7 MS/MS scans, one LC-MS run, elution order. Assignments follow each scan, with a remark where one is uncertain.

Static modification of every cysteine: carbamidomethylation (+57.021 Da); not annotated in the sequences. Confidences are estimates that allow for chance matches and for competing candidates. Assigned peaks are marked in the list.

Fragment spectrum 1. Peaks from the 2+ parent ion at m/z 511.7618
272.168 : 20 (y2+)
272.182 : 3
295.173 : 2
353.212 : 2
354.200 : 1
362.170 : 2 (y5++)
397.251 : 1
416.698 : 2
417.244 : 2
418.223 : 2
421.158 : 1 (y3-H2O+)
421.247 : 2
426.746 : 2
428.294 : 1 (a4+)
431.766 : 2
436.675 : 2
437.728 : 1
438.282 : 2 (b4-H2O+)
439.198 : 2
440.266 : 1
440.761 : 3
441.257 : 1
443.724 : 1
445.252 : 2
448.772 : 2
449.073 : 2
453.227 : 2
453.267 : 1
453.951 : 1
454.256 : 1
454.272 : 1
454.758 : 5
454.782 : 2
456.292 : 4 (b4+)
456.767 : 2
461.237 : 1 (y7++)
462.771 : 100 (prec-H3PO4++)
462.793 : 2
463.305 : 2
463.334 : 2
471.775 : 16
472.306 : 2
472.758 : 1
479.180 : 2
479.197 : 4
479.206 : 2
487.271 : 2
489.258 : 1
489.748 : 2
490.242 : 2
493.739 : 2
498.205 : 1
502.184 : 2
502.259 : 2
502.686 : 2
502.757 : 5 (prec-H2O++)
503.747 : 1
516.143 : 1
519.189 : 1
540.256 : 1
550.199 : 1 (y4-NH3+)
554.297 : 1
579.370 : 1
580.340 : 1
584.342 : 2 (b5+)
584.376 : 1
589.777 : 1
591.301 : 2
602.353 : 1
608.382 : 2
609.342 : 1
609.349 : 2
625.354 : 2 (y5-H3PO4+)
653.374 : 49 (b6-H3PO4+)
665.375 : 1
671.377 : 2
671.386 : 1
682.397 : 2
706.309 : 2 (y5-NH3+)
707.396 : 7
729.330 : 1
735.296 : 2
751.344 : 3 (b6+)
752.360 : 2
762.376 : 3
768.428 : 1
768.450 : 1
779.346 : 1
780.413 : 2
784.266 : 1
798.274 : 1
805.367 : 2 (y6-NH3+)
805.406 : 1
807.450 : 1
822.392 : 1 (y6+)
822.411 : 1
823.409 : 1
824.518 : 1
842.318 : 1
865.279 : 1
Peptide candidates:
- TVVRQS[Phospho]PR, probability 0.99
Modifications: phosphorylation on S6
Protein's organism: Homo sapiens
Order taken from the database: P7-R8

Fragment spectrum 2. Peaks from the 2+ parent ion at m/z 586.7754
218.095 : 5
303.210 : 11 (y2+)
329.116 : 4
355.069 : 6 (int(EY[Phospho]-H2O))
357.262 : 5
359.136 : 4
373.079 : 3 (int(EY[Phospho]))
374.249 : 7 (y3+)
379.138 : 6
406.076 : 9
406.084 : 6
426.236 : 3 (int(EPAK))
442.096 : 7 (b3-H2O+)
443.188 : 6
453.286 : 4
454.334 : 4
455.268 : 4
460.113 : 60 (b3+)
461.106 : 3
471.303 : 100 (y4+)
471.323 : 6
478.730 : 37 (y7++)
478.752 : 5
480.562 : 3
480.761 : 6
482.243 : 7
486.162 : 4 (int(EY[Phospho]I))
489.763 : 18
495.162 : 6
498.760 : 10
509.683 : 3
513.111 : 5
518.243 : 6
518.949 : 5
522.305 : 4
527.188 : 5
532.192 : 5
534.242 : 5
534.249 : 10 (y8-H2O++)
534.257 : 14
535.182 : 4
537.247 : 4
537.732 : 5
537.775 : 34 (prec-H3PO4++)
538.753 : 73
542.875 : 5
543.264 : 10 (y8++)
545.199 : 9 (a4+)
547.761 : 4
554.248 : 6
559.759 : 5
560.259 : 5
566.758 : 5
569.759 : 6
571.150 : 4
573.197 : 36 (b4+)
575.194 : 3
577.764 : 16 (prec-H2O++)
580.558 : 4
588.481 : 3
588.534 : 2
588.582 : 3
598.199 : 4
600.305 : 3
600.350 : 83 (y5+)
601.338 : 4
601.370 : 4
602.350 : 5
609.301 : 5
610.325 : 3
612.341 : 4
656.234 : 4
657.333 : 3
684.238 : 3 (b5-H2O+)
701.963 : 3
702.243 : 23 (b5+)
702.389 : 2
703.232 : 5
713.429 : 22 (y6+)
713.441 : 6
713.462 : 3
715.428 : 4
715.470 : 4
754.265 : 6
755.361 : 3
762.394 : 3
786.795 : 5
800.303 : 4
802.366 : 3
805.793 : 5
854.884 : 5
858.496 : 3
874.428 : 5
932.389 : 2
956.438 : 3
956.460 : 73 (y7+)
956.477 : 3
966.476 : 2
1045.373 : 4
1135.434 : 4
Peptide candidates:
- SEY[Phospho]IEPAKR, probability 0.99
Modifications: phosphorylation on Y3
Protein's organism: Homo sapiens
Order taken from the database: K8-R9

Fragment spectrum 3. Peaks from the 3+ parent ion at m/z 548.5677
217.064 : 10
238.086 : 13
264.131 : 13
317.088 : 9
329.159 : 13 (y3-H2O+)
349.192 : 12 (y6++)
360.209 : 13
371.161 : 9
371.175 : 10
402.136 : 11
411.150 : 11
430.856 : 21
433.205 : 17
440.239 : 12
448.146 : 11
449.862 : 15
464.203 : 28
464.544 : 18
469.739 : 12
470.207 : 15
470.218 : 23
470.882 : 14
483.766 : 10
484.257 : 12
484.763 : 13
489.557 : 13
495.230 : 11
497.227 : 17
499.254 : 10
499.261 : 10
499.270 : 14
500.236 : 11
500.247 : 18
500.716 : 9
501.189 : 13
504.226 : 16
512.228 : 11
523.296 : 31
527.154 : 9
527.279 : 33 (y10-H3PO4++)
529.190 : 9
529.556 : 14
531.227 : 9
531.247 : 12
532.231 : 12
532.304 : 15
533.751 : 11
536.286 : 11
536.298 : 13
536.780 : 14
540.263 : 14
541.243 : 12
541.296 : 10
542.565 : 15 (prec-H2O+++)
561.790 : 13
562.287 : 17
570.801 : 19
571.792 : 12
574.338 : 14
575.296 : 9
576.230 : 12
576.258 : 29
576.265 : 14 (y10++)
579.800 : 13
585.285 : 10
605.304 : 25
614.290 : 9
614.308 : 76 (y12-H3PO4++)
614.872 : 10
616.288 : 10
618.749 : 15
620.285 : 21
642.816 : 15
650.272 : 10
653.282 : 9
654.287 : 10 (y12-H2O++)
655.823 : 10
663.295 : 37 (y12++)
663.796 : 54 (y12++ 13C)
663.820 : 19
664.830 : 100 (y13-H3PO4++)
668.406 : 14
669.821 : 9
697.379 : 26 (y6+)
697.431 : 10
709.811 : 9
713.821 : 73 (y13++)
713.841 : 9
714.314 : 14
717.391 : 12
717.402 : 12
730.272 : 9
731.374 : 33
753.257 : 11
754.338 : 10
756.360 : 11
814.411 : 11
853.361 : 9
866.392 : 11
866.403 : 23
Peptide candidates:
- GCTSSSSLS[Phospho]PPRGDR, probability 0.85
- GCTSSSS[Phospho]LSPPRGDR, probability 0.10
Modifications: phosphorylation on S9
Protein's organism: Homo sapiens
Order taken from the database: G1-C2, S6-S9, P10-R15

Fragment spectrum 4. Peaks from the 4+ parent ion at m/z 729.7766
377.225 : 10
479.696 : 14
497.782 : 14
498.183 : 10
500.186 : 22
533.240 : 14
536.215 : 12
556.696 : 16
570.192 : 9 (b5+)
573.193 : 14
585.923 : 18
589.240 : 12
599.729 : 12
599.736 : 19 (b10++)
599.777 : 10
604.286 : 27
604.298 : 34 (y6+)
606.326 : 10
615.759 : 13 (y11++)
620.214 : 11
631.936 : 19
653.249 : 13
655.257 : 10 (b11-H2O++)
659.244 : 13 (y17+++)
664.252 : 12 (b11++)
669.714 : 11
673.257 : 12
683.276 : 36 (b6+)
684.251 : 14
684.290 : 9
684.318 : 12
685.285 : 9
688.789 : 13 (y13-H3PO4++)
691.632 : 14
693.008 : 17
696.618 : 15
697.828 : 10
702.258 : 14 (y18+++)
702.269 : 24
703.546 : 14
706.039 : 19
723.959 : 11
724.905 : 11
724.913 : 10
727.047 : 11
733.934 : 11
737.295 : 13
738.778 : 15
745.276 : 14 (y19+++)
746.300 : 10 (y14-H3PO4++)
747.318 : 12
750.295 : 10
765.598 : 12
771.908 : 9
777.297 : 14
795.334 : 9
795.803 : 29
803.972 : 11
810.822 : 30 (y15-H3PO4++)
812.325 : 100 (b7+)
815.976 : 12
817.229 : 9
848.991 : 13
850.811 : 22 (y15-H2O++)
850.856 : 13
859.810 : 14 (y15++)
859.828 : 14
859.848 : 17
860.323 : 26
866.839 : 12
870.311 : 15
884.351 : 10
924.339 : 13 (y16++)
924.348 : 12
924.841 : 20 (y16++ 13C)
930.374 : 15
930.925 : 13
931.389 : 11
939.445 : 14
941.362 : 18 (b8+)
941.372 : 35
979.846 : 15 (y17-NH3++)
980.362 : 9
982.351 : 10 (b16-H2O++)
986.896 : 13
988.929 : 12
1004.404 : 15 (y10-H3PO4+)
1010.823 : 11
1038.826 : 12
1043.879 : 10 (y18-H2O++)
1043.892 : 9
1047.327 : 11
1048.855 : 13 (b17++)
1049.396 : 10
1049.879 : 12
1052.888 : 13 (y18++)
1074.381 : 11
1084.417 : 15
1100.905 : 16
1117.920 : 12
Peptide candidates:
- MHDGELEEQEEDDEKS[Phospho]DSEGGDLDK, probability 0.50
- MHDGELEEQEEDDEKSDS[Phospho]EGGDLDK, probability 0.50
Protein's organism: Homo sapiens

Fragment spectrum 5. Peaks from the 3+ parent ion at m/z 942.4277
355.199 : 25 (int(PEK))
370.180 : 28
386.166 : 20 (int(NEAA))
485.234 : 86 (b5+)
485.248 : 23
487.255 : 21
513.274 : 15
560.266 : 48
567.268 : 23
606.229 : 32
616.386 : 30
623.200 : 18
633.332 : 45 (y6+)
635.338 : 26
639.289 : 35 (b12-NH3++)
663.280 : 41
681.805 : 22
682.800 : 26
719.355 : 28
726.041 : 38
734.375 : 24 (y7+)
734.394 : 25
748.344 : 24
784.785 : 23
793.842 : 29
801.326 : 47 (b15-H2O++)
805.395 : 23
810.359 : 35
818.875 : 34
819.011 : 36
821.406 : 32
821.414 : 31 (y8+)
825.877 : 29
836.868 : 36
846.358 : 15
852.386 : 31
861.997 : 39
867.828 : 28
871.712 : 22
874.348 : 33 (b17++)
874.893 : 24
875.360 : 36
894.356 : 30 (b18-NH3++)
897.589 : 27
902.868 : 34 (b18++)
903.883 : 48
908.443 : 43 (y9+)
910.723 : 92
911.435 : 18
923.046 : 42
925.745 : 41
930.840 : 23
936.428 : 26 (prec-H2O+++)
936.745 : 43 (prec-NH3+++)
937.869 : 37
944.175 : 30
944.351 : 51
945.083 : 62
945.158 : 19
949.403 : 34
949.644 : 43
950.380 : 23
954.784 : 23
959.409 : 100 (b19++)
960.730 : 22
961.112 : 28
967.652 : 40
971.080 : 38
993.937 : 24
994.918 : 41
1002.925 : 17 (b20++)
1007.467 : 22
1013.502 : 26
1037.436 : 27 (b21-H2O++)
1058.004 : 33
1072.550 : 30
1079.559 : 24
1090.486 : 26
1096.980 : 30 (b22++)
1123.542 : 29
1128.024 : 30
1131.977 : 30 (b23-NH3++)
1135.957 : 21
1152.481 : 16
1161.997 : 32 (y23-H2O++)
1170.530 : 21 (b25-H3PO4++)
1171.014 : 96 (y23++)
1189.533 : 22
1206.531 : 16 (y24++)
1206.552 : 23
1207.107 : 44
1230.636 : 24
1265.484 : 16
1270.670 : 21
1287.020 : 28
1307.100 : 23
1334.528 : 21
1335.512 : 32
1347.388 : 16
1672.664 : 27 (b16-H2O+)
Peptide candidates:
- VNEAAPEKPQDDS[Phospho]GTAGGISSTSASVNR, probability 0.45
- VNEAAPEKPQDDSGT[Phospho]AGGISSTSASVNR, probability 0.45
Protein's organism: Homo sapiens

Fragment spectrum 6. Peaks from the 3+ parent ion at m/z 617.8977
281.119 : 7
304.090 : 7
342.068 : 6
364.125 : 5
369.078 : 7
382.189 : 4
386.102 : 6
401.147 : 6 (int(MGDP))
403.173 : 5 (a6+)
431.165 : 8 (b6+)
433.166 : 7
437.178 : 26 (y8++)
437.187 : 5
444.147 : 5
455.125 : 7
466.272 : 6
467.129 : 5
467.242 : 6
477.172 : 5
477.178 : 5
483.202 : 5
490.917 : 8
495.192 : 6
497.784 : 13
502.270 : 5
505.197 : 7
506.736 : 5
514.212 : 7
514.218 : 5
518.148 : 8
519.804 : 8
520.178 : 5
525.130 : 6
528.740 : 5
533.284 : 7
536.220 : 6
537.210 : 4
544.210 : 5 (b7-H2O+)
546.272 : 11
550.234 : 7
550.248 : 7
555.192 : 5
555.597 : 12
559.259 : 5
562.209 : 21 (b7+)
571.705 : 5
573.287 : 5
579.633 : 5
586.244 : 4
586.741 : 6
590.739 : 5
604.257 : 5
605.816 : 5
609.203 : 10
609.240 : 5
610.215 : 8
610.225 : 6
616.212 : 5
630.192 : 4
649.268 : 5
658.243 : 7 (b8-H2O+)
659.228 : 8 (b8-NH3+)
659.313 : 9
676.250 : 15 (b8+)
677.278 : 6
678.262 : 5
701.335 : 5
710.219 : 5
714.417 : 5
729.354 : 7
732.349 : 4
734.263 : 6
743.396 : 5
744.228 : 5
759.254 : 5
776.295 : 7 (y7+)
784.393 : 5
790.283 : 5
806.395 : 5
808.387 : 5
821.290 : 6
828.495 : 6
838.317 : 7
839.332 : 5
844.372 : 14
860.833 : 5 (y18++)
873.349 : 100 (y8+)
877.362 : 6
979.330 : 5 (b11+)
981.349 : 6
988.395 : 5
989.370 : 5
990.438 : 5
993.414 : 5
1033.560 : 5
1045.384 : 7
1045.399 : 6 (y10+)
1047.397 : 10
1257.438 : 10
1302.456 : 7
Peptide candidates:
- MGGGGAMNMGDPY[Phospho]GSGGQK, probability 0.90
Modifications: phosphorylation on Y13
Protein's organism: Homo sapiens
Order taken from the database: G2-A6, G10-D11, Y13-K19

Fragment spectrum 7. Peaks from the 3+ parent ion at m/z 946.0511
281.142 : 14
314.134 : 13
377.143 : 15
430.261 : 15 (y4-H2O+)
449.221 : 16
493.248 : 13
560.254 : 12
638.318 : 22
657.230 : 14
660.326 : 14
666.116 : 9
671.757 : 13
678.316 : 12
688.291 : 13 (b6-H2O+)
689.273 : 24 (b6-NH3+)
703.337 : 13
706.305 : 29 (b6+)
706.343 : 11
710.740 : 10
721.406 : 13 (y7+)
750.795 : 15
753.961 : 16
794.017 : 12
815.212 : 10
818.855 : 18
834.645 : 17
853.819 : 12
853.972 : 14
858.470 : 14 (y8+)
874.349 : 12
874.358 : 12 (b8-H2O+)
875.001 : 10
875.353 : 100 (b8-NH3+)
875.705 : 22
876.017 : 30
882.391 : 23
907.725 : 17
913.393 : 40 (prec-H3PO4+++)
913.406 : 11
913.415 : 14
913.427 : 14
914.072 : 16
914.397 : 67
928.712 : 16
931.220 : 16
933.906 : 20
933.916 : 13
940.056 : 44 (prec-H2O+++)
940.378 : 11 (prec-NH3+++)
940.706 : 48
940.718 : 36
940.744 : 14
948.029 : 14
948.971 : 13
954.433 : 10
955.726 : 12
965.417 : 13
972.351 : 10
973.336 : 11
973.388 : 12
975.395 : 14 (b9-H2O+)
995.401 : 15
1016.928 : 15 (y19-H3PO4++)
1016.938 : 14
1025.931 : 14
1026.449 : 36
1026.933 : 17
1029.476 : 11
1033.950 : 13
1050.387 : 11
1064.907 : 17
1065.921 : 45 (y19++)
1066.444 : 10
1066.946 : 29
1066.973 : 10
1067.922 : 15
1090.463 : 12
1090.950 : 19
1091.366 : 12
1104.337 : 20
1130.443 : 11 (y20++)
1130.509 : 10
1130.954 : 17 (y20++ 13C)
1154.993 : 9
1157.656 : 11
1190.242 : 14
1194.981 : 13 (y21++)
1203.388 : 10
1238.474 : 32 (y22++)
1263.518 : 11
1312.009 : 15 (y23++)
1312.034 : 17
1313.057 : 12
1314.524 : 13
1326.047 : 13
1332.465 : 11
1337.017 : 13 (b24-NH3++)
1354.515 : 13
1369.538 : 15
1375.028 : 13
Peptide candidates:
- VNFSEEGETEEDDQDS[Phospho]SHSSVTTVK, probability 0.45
- VNFSEEGETEEDDQDSS[Phospho]HSSVTTVK, probability 0.25
- VNFSEEGET[Phospho]EEDDQDSSHSSVTTVK, probability 0.10
Protein's organism: Homo sapiens

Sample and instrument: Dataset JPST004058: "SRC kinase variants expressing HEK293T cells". Sample species: Homo sapiens. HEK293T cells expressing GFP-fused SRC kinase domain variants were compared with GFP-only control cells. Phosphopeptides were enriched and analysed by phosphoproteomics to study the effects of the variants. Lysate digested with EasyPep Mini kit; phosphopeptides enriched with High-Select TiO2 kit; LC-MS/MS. The proteins underwent trypsin digestion.